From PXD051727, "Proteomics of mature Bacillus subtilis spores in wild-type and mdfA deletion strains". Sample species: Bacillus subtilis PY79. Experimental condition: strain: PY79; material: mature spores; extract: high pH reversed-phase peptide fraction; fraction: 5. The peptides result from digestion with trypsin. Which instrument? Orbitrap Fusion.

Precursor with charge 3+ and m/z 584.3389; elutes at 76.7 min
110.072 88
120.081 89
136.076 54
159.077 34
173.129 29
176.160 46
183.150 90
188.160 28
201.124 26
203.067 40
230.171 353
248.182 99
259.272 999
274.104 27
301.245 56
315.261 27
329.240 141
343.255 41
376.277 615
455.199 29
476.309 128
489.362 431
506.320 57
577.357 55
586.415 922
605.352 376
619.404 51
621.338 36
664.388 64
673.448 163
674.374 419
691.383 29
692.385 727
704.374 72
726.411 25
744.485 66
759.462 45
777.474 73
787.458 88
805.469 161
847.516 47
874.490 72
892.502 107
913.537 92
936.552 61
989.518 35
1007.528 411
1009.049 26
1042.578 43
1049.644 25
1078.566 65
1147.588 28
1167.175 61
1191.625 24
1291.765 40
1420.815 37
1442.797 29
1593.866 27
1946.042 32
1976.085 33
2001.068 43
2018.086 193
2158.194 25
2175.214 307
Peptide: (tmt)-VFESLSDASPLK(tmt), very high, 99%
Mass error: +1.7 ppm; Matched intensity: 66%; Backbone bonds with an ion: 11 of 11; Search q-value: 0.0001; Protein: 3-isopropylmalate dehydrogenase (leuB, P05645); Protein positions: 110-121; Observed mass: 1749.995 Da
Interpreted peaks:
586.415	y3
692.385	b4
376.277	y1
489.362	y2
674.374	b4-H2O
1007.528	b7
605.352	b3
230.171	cleaved tag
673.448	y4
805.469	b5
329.240	b1
476.309	b2
892.502	b6
120.081	immonium F
787.458	b5-H2O
777.474	a5
874.490	b6-H2O
744.485	y5
1078.566	b8
664.388	a4
301.245	a1
577.357	a3
203.067	int. SD
989.518	b7-H2O
159.077	int. AS
173.129	int. SL-CO
1147.588	b9-H2O
274.104	int. SDA
201.124	int. SL